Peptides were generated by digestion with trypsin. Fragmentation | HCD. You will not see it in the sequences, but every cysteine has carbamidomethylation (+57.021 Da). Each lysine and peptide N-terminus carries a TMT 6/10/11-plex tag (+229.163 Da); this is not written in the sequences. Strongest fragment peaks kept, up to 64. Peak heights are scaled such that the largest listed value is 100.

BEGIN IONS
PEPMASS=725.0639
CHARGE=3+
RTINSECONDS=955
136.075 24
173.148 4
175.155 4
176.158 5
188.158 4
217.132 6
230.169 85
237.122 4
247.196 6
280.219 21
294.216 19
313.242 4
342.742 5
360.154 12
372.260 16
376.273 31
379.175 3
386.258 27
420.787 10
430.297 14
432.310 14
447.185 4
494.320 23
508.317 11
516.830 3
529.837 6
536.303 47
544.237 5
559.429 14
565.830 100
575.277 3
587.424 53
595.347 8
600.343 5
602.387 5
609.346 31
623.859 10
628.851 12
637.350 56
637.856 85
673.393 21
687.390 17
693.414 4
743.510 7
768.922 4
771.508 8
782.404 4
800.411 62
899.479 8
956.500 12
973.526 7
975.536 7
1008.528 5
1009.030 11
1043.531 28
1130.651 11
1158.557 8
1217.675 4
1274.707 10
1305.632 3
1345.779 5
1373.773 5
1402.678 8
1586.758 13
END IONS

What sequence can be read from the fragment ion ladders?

Precursor m/z 725.0639 at 3+ works out to 2172.170 Da neutral mass.

From the C-terminus, the y series, with water plus one proton (19.018) as its origin:
y1 376.273: +357.255 = K(+229.16)
y2 536.303: +160.030 = C(+57.02)
y3 637.350: +101.047 = T
y4 800.411: +163.061 = Y
y5 899.479: +99.068 = V
y6 956.500: +57.021 = G
y7 1043.531: +87.031 = S
y8 1158.557: +115.026 = D
y9 1305.632: +147.075 = F
y10 1402.678: +97.046 = P
y12 1586.758: +184.080 = a gap that could be P + S
Intact peptide (MH+) less the final y ion: 586.42 = K(+229.16) with the terminal +229.16

b-ion series, N-terminus onward, starting at 1.007 (a proton):
b1 587.424: +586.417 = K(+229.16) with the terminal +229.16
b3 771.508: +184.084 = a gap that could be P + S
b? 1130.651: +359.143 = residues not identified by this step
b? 1217.675: +87.024 = S
b? 1274.707: +57.032 = G
b? 1373.773: +99.066 = V

Result: K(184.084 Da)PFDSGVYTCK, incomplete where a mass is shown.

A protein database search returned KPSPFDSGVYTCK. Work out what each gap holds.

184.084 Da is PS, whose residues add up to 184.085.
The peptide's calculated mass is 2172.186 Da.

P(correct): 99%
Interpreted peaks: 376.273 (y1), 536.303 (y2), 637.350 (y3), 800.411 (y4), 899.479 (y5), 956.500 (y6), 1043.531 (y7), 1158.557 (y8), 1305.632 (y9), 1402.678 (y10), 1586.758 (y12), 587.424 (b1), 294.216 (b1++), 342.742 (b2++), 771.508 (b3), 386.258 (b3++), 508.317 (b5++), 1130.651 (b6), 565.830 (b6++), 1217.675 (b7), 609.346 (b7++), 1274.707 (b8), 637.856 (b8++), 1373.773 (b9), 687.390 (b9++), 768.922 (b10++), 782.404 (y4-H2O), 600.343 (b7-H2O++), 628.851 (b8-H2O++), 559.429 (a1), 743.510 (a3), 1345.779 (a9), 360.154 (internal PFD), 447.185 (internal SPFD), 544.237 (internal PSPFD), 136.075 (Y immonium), 230.169 (tag ion)